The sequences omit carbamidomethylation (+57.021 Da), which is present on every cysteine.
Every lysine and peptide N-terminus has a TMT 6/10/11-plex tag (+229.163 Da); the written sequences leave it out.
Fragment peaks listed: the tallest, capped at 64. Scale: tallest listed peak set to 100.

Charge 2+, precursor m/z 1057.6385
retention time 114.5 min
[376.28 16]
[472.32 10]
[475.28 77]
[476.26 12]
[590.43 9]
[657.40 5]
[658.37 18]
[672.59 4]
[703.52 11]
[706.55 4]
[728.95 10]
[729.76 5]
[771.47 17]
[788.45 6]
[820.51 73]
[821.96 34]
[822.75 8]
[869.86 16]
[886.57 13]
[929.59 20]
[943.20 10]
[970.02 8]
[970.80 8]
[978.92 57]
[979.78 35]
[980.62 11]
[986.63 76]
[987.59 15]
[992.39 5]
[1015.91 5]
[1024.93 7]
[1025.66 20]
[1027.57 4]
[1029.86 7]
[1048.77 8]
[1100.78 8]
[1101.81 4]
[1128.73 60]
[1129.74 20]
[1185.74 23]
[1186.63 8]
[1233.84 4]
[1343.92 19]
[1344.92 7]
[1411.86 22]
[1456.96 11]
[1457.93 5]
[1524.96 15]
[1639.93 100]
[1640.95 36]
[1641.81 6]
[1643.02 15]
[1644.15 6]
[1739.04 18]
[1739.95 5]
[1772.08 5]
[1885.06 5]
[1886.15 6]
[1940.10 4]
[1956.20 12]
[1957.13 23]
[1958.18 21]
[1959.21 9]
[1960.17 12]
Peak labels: y1 +K 376.28; y2 +V 475.28; y3 +D 590.43; y4 +L 703.52; y6 +PE 929.59; y7 +G 986.63; y8 +K 1343.92; y8^2+ 672.59; y9 +L 1456.96; y9^2+ 728.95; y11 +GE 1643.02; y11^2+ 821.96; y12 +E 1772.08; y12^2+ 886.57; b2 +LE 472.32; b4 +GE 658.37; b5 +L 771.47; b6 +K 1128.73; b7 +G 1185.74; b9 +PE 1411.86; b9^2+ 706.55; b10 +L 1524.96; b11 +D 1639.93; b11^2+ 820.51; b12 +V 1739.04; a6 1100.78; precursor-18^2+ 1048.77; y2 13C 476.26; y7 13C 987.59; b6 13C 1129.74; b7 13C 1186.63; y8 13C 1344.92; y9 13C 1457.93; b11 13C 1640.95; y11 13C 1644.15; b12 13C 1739.95
Peptide candidates:
* LEGELKGPELDVK (0.99)
Mods: only the fixed ones; Chemical formula: C87[13C]12H167N18[15N]3O28; Precursor mass error: +1.0 ppm; Matched intensity: 72%; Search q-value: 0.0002; Source protein: Neuroblast differentiation-associated protein AHNAK (AHNAK, Q09666); Position in protein: 2337-2349; Precursor neutral mass: 2113.262 Da; Residues whose order the peaks leave open: G3-E4, P8-E9

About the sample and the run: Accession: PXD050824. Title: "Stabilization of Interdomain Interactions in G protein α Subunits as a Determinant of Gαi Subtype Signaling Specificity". The sample analysed here came from Homo sapiens. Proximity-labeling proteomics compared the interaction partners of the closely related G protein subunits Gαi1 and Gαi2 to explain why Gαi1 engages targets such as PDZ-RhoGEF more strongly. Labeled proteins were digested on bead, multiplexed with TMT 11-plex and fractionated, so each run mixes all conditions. Proteolytic enzyme: trypsin. Note that the data were acquired on Orbitrap Fusion with CID fragmentation. Fragment m/z values are accurate only to about 0.5.